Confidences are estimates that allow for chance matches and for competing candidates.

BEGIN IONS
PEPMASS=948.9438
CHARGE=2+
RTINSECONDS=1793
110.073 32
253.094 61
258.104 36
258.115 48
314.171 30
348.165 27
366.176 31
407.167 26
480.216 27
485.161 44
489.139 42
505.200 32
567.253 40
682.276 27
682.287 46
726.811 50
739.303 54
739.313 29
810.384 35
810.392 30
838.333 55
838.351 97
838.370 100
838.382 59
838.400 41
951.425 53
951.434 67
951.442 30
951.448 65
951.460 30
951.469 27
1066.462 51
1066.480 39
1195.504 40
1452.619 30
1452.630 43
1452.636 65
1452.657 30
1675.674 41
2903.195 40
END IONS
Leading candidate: HDINSDGVLDEQELEAL
Certainty: 99%
Alternatives: none found
PTMs: none; Calculated mass: 1895.8749 Da; Mass error: -1.0 ppm; Share of listed intensity explained: 37%; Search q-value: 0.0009; Protein's organism: Homo sapiens; Precursor neutral mass: 1895.873 Da
Peak assignments: 253.094: b2; 366.176: b3; 480.216: b4; 567.253: b5; 682.276: b6; 739.303: b7; 838.370: b8; 951.448: b9; 1066.480: b10; 1195.504: b11; 1452.619: b13; 726.811: b13++; 314.171: y3-H2O; 348.165: b3-H2O; 110.073: H immonium

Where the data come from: The sample is from Homo sapiens. Sample conditions: run type: fraction series; strain: IHW09084; material: HLA-homozygous B lymphoblastoid cells; medium: RPMI with 15% fetal bovine serum and sodium pyruvate; extract: HLA-DQ-bound peptides (SPVL3 antibody affinity eluate); fraction: RP-HPLC fraction 23. Sample preparation did not include digestion with a protease. MS used: TripleTOF 5600.